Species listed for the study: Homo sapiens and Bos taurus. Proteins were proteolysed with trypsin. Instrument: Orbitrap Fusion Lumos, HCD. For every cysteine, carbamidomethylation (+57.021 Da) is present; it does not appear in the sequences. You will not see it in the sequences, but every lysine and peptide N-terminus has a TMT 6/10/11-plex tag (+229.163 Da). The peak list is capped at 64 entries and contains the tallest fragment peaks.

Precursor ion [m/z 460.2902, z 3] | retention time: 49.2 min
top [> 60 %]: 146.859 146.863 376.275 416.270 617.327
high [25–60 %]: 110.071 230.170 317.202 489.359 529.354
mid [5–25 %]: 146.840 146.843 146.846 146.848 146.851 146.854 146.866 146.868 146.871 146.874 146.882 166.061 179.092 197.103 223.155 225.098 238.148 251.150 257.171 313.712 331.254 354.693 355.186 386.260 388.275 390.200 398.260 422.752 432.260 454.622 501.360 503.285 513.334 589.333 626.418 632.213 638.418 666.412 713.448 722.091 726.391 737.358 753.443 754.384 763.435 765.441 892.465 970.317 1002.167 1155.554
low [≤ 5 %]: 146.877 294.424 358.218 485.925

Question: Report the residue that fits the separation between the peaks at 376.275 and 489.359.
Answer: A residue mass of 113.084, that of leucine or isoleucine (L/I), matches the observed gap of 113.084.

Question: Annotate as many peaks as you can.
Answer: 376.28 y1; 489.36 y2; 626.42 y3; 313.71 y3++; 713.45 y4; 317.20 b1; 416.27 b2; 529.35 b3; 666.41 b4; 753.44 b5; 398.26 b2-H2O; 388.28 a2; 501.36 a3; 638.42 a4; 110.07 imm. H; 230.17 whole tag

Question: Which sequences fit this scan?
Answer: SVIHSHIK
P(correct): 0.99
Other contenders: n/a